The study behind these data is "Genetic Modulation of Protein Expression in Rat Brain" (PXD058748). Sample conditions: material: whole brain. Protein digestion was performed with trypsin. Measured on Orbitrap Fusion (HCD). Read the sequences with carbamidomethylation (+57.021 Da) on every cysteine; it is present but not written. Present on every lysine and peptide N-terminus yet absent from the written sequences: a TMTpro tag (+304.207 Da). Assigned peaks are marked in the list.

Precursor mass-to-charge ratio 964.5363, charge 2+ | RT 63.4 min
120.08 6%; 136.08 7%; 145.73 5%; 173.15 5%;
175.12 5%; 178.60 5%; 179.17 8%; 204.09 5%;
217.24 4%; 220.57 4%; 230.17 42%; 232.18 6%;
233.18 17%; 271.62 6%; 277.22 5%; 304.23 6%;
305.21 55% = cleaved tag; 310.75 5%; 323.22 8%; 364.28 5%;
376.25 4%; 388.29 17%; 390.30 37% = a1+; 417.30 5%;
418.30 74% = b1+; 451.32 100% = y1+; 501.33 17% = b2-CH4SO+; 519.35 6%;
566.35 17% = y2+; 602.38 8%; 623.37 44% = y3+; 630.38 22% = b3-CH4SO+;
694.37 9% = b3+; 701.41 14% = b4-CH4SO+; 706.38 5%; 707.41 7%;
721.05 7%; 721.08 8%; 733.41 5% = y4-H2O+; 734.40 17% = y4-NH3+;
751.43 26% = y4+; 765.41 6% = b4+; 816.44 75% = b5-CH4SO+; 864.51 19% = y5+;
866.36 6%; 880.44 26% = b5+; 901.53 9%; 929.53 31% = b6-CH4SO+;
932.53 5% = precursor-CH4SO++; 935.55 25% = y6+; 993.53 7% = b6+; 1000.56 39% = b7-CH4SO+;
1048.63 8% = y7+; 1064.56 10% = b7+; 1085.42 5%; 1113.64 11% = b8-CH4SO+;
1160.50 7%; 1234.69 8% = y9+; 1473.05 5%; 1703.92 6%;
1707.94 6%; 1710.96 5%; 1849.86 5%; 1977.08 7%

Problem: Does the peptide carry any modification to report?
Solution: Reportable modification: yes; oxidation on M2.

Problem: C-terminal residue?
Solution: Lysine, i.e. K.

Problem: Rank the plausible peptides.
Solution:
1. LM(ox)EADIAIQGDK, 99%

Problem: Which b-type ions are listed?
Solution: b1, b3, b4, b5, b6 and b7.

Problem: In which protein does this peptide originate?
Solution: Spectrin beta chain (LOC314251, A6HCB4), residues 572 to 583; it is shared, with other genes numbering 1.

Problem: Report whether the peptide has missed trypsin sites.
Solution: It has none.